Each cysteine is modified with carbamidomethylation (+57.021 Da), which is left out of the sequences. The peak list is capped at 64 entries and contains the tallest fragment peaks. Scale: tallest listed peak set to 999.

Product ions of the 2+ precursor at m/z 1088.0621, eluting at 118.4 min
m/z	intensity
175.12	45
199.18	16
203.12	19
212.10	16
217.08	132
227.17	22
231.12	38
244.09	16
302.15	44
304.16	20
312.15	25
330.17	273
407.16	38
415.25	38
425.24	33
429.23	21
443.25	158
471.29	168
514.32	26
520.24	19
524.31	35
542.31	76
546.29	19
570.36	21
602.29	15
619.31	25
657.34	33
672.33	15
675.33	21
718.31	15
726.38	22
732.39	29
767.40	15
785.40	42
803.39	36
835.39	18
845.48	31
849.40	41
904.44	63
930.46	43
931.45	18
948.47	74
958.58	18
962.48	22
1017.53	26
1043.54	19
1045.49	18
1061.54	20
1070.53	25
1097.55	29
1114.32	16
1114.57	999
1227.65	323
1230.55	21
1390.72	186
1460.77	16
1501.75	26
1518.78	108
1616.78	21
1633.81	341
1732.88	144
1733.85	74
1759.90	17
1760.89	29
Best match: SELLVDQYLPLTQEELER
Confidence: 0.99
Modifications: none | Formula: C96H155N23O34 | Calculated monoisotopic mass: 2174.1107 Da | Bond coverage: 15 of 17 | Protein: Perilipin (Plin2, G3IKA3) | Observed mass: 2174.110 Da | Order taken from the database: S1-E2, E15-L16
Explained peaks: 175.12 [y1], 304.16 [y2], 546.29 [y4], 675.33 [y5], 803.39 [y6], 904.44 [y7], 1017.53 [y8], 1114.57 [y9], 1227.65 [y10], 1390.72 [y11], 1518.78 [y12], 1633.81 [y13], 1732.88 [y14], 217.08 [b2], 330.17 [b3], 443.25 [b4], 542.31 [b5], 657.34 [b6], 785.40 [b7], 948.47 [b8], 1061.54 [b9], 1097.55 [y9-NH3], 1501.75 [y12-NH3], 1616.78 [y13-NH3], 312.15 [b3-H2O], 425.24 [b4-H2O], 524.31 [b5-H2O], 930.46 [b8-H2O], 931.45 [b8-NH3], 1043.54 [b9-H2O], 415.25 [a4], 514.32 [a5], 199.18 [int. LL-CO], 227.17 [int. LL], 244.09 [int. DQ], 407.16 [int. DQY], 520.24 [int. DQYL]

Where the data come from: Sampled organism(s): Cricetulus griseus. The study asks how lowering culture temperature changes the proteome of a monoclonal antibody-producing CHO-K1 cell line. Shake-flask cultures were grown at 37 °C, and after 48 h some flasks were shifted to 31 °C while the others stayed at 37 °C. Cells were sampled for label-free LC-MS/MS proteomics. Recorded for this sample: strain: CHO-K1 (monoclonal antibody producing); material: cells; medium: SFM-II; treatment: 37 °C (no shift). The peptides come from proteins digested with trypsin. Note that the data were acquired on Orbitrap Eclipse with HCD fragmentation.